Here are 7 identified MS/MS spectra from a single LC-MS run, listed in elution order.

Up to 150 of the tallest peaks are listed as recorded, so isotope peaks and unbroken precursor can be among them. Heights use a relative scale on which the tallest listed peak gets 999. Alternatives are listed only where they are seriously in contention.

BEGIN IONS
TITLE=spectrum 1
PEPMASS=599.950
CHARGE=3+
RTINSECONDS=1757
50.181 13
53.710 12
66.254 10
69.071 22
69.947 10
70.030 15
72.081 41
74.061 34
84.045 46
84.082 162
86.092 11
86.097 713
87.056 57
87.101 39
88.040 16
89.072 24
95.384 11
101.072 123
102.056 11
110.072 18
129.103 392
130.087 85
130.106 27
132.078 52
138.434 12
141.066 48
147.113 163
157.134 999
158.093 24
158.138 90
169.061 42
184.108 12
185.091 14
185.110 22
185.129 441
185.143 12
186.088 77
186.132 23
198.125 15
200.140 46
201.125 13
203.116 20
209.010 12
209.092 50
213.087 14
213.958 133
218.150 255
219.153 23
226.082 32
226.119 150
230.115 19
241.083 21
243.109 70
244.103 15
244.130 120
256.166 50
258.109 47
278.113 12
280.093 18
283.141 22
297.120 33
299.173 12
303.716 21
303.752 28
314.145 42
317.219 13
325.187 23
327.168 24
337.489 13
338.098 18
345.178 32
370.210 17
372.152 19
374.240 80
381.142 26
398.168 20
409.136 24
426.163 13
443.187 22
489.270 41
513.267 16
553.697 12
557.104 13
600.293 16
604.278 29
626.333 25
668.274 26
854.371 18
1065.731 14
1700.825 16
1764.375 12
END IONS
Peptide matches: {"AIANQETTDNNHDGVAK": "99%"}
Mods: none; From protein: Hydrolase, HAD superfamily, Cof subfamily (FTRO_0080310, A0A3F3HCQ7)
What each peak is:
ion	m/z
y1	147.11
y1^2	74.06
y2	218.15
y3	317.22
y4	374.24
y5	489.27
y6	626.33
b2	185.13
b3	256.17
b4	370.21
y1-H2O	129.10
y1-NH3	130.09
y2-H2O	200.14
y2-NH3	201.13
a2	157.13
internal-AN-CO	158.09
internal-AN	186.09
internal-QE-CO	230.12
internal-NQ	243.11
internal-QE	258.11
internal-IAN	299.17
internal-ANQ	314.15
internal-NQE	372.15
internal-ANQE	443.19
immonium V	72.08
immonium E-H2O	84.05
immonium K-NH3	84.08
immonium L/I	86.10
immonium N	87.06
immonium D	88.04
immonium Q	101.07
immonium E	102.06
immonium H	110.07
immonium L/I iso1	87.10
y1-H2O iso1	130.11
a2 iso1	158.14
b2 iso1	186.13
y2 iso1	219.15

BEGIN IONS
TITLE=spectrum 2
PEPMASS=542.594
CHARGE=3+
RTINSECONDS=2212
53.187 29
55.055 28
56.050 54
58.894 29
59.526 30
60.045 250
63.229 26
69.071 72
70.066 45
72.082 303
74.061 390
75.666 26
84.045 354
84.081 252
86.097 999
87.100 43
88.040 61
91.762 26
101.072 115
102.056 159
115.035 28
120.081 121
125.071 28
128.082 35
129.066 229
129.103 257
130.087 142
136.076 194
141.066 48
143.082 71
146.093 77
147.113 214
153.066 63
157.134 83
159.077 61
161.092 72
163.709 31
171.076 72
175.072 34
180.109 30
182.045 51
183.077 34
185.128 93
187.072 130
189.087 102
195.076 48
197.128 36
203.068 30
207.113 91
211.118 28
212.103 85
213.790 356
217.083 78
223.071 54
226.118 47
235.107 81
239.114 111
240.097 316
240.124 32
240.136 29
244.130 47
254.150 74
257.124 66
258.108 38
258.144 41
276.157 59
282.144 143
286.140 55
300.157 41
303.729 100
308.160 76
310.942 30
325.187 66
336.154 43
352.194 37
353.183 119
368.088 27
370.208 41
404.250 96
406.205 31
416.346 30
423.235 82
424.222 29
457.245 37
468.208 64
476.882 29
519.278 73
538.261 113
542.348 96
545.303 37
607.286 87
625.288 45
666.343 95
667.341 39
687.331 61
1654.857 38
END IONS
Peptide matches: {"QQIADSTSEFDKEK": "99%"}
Mods: none; From protein: Chaperonin GroEL (groEL, A0A3F3GZF0)
What each peak is:
ion	m/z
y1	147.11
y1^2	74.06
y2	276.16
y3	404.25
y4	519.28
y5	666.34
b2	257.12
b3	370.21
y1-H2O	129.10
y1-NH3	130.09
y2-H2O	258.14
b2-H2O	239.11
b2-NH3	240.10
b3-H2O	352.19
b3-NH3	353.18
b4-H2O	423.24
b4-NH3	424.22
b5-H2O	538.26
b6-H2O	625.29
a1	101.07
internal-IAD	300.16
immonium S	60.05
immonium E-H2O	84.05
immonium K-NH3	84.08
immonium L/I	86.10
immonium D	88.04
immonium E	102.06
immonium F	120.08
immonium L/I iso1	87.10
y5 iso1	667.34

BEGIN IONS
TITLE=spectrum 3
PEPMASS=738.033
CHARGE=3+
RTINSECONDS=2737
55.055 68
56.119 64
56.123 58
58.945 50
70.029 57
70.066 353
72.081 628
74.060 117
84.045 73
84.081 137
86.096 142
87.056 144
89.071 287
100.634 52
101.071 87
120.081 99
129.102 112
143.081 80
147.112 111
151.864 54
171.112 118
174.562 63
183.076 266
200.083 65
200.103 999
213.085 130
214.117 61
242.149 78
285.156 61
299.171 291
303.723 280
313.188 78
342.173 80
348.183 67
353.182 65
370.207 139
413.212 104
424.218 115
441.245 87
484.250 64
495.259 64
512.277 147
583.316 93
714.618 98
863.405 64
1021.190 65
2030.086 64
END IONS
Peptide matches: {"AQVAAAQAAVAANPDASDELNSK": "90%"}
Mods: none
What each peak is:
ion	m/z
y1	147.11
y1^2	74.06
y3	348.18
y8	863.41
b2	200.10
b3	299.17
b4	370.21
b5	441.25
b6	512.28
y1-H2O	129.10
b2-NH3	183.08
b4-NH3	353.18
b5-NH3	424.22
b6-NH3	495.26
internal-AA	143.08
internal-VA	171.11
internal-PD	213.09
internal-AAA	214.12
internal-VAA	242.15
internal-VAAA	313.19
internal-AAAQ	342.17
immonium P	70.07
immonium V	72.08
immonium E-H2O	84.05
immonium K-NH3	84.08
immonium L/I	86.10
immonium N	87.06
immonium Q	101.07

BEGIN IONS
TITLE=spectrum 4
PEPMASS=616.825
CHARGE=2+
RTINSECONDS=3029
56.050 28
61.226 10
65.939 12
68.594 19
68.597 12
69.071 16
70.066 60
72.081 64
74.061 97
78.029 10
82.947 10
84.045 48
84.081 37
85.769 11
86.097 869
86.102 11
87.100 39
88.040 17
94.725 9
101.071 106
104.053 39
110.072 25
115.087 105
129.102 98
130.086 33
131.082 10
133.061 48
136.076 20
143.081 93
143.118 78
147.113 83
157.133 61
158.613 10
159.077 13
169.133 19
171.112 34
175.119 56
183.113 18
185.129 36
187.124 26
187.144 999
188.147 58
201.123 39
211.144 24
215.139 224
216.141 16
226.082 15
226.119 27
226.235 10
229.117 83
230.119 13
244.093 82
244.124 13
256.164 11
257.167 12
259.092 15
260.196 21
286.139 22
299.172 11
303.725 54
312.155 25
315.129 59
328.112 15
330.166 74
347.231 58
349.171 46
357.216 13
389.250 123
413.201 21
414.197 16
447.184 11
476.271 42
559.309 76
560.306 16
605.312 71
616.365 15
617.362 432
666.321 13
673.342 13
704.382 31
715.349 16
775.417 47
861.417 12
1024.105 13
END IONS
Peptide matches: {"TLDQAVEESLK": "99%"}
Mods: none
What each peak is:
ion	m/z
y1	147.11
y2	260.20
y3	347.23
y4	476.27
y5	605.31
y6	704.38
y7	775.42
b2	215.14
b3	330.17
y1-H2O	129.10
y1-NH3	130.09
b3-H2O	312.16
a1	74.06
a2	187.14
internal-AV-CO	143.12
internal-AV	171.11
internal-SL-H2O	183.11
internal-SL	201.12
internal-LD	229.12
internal-DQ	244.09
internal-EE	259.09
internal-QAV	299.17
internal-DQA	315.13
internal-DQAV	414.20
immonium V	72.08
immonium E-H2O	84.05
immonium K-NH3	84.08
immonium L/I	86.10
immonium D	88.04
immonium Q	101.07
immonium L/I iso1	87.10
a2 iso1	188.15
b2 iso1	216.14
internal-LD iso1	230.12
Probable co-eluting peptide: AAIDGMNPLSDK/2 at m/z 616.30, with b2 143.08, b3 256.16, y3 349.17, y5 559.31, y8 861.42

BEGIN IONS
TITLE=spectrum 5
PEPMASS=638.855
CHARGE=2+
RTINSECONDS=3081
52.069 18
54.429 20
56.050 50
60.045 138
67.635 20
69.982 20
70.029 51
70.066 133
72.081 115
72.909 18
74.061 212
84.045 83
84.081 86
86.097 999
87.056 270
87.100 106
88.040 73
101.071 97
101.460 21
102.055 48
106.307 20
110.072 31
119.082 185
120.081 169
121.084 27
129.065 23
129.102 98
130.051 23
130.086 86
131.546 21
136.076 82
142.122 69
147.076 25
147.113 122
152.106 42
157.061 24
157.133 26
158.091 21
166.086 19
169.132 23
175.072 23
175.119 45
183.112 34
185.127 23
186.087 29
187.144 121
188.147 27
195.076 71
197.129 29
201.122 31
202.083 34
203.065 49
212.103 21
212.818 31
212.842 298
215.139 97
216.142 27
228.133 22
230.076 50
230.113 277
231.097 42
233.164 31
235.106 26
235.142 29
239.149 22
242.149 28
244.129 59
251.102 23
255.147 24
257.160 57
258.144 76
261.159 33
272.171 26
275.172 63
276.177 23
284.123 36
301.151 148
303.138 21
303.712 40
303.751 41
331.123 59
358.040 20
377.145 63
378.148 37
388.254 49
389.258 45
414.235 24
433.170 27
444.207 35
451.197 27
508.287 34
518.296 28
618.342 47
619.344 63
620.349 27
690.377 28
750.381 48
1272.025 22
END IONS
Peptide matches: {"TQAILNQYGLR": "99%"}
Mods: none
What each peak is:
ion	m/z
y1	175.12
y4	508.29
b2	230.11
b3	301.15
b4	414.24
y1-NH3	158.09
b2-H2O	212.10
b3-NH3	284.12
a1	74.06
immonium Q-NH3	84.05
immonium L/I	86.10
immonium N	87.06
immonium Q	101.07
immonium Y	136.08
immonium L/I iso1	87.10

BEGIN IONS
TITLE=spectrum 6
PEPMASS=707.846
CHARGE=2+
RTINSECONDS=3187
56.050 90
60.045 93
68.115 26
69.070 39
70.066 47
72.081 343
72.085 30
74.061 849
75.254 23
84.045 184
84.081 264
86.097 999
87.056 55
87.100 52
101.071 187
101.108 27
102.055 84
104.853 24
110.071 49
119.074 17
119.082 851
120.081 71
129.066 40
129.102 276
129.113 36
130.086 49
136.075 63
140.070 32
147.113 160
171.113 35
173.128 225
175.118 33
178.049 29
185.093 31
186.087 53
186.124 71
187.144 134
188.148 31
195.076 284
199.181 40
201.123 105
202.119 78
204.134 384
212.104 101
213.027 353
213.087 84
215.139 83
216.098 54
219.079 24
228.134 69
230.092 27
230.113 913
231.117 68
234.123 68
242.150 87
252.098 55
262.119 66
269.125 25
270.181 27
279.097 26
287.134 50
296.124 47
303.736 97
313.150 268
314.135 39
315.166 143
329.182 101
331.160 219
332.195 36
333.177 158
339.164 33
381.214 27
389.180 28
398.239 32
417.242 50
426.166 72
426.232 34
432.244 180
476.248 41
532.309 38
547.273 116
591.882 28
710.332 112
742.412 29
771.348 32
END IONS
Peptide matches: {"TQTLNFYDVEGK": "99%"}
Mods: none; From protein: Probable GTP-binding protein EngB (engB, A0ABN9YQ05)
What each peak is:
ion	m/z
y1	147.11
y2	204.13
y3	333.18
y4	432.24
y5	547.27
y6	710.33
b2	230.11
b3	331.16
y1-H2O	129.10
y1-NH3	130.09
y2-H2O	186.12
y3-H2O	315.17
b2-H2O	212.10
b2-NH3	213.09
b3-H2O	313.15
b3-NH3	314.14
b4-H2O	426.23
a1	74.06
a2	202.12
internal-TL-CO	187.14
internal-TL	215.14
internal-LN	228.13
internal-NF-CO	234.12
internal-NF	262.12
internal-YD	279.10
internal-TLN	329.18
internal-FYD	426.17
internal-TLNF	476.25
immonium V	72.08
immonium E-H2O	84.05
immonium K-NH3	84.08
immonium L/I	86.10
immonium N	87.06
immonium Q	101.07
immonium K	101.11
immonium E	102.06
immonium F	120.08
immonium Y	136.08
immonium L/I iso1	87.10
internal-TL-CO iso1	188.15
b2 iso1	231.12

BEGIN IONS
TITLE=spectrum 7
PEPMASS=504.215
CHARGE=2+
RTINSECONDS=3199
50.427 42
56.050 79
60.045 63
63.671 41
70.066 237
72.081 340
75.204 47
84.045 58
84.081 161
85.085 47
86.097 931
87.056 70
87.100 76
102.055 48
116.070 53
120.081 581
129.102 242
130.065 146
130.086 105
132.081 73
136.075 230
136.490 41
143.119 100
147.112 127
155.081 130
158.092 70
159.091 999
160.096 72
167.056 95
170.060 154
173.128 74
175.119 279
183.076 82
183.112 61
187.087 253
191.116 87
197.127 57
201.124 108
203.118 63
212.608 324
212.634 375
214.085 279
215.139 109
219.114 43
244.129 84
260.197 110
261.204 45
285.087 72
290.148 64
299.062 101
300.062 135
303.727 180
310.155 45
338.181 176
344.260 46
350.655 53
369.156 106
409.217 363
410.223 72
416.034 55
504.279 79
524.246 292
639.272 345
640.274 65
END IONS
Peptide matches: {"(pyro)-QAWDDAYR": "99%"}
Mods: cyclisation to pyroglutamate on the N-terminus; From protein: Exonuclease III (XthA) (R53137_KAKDMLNK_00362, A0ABM9MPM8)
What each peak is:
ion	m/z
y1	175.12
y2	338.18
y3	409.22
y4	524.25
y5	639.27
b2	183.08
b3	369.16
y1-NH3	158.09
a1	84.05
a2	155.08
immonium Y	136.08
immonium W	159.09
immonium W iso1	160.10
y3 iso1	410.22
y5 iso1	640.27

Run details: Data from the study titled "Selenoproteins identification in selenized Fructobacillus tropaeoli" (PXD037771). Derived from Fructobacillus tropaeoli. Sample conditions: strain: CRL 2034; material: cell-free extract; medium: MRSf; time: 24 h growth; extract: size-exclusion chromatography selenium peak fraction, trypsin digest. The protein sample was treated with trypsin for digestion. Spectra were acquired by HCD fragmentation; the instrument was Q Exactive HF.